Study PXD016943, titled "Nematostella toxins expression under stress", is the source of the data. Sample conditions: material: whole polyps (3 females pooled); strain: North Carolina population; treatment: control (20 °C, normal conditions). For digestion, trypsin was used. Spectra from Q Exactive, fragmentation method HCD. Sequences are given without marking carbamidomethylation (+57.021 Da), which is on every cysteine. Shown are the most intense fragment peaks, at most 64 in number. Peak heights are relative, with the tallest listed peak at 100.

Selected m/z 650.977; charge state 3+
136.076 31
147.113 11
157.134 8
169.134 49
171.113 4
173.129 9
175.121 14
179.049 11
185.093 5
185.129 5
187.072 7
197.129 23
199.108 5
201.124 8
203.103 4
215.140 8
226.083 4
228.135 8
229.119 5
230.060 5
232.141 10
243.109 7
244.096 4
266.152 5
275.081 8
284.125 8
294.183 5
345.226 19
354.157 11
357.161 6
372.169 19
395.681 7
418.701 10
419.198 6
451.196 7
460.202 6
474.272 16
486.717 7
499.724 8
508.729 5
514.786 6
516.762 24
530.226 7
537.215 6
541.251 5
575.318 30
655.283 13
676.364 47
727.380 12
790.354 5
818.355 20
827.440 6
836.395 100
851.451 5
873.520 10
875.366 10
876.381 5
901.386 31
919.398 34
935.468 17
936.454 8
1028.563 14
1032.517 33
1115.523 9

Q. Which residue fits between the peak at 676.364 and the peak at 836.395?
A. A gap of 160.031 fits cysteine (C) with carbamidomethylation, residue mass 160.031.

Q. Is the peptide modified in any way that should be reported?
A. No reportable modification.

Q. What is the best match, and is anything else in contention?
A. FSHPADYTPVCTTELGR (0.99)

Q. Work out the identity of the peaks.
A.
y1 175.121
y2 232.141
y3 345.226
y4 474.272
y5 575.318
y6 676.364
y7 836.395
y7²⁺ 418.701
y8 935.468
y9 1032.517
y9²⁺ 516.762
b3 372.169
b6 655.283
b7 818.355
b8 919.398
b8²⁺ 460.202
b9²⁺ 508.729
b10 1115.523
b3-H2O 354.157
b8-H2O 901.386
b8-H2O²⁺ 451.196
b9-H2O²⁺ 499.724
a7 790.354
PV-CO internal 169.134
LG internal 171.113
TT-H2O internal 185.093
AD internal 187.072
PV internal 197.129
TP internal 199.108
TT internal 203.103
PAD internal 284.125
PVC internal 357.161
immonium Y 136.076